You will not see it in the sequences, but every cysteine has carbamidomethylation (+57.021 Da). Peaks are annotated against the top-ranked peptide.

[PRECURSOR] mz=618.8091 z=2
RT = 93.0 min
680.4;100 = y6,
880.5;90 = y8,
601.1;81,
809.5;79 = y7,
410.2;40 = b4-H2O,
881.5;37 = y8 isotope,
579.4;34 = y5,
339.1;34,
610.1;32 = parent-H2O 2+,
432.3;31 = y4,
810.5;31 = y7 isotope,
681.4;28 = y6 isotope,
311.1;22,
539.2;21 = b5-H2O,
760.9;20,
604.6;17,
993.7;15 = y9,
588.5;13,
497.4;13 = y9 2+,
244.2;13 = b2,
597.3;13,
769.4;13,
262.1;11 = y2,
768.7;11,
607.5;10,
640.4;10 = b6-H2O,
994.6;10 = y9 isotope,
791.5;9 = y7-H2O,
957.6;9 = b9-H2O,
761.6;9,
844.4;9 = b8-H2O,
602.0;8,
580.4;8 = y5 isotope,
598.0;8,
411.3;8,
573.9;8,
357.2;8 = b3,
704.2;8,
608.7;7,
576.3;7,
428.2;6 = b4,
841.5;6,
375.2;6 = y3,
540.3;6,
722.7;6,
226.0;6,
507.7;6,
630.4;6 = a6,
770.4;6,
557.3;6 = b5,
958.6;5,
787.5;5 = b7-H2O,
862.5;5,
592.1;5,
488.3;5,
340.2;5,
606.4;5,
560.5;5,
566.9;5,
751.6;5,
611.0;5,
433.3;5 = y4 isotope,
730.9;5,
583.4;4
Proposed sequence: ENIAETFGLDK
Confidence: 99%
Modified residues: none
Molecular formula: C54H85N13O20
Calculated mass: 1235.6034 Da
Precursor mass error: +0.2 ppm
Bond coverage: 8 of 10
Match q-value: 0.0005
Protein: Putative NAD(P)H nitroreductase YdgI (ydgI, P96707)
Protein positions: 166-176
Species: Bacillus subtilis

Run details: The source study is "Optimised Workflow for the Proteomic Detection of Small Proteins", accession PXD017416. Sample organism: Bacillus subtilis subsp. subtilis str. 168. Experimental condition: strain: 168 trp+; material: cells; extract: Lys-C digest; method: LTQ Orbitrap Elite, CID. Dissociation method: CID. Expect fragment mass errors of up to 0.5 m/z.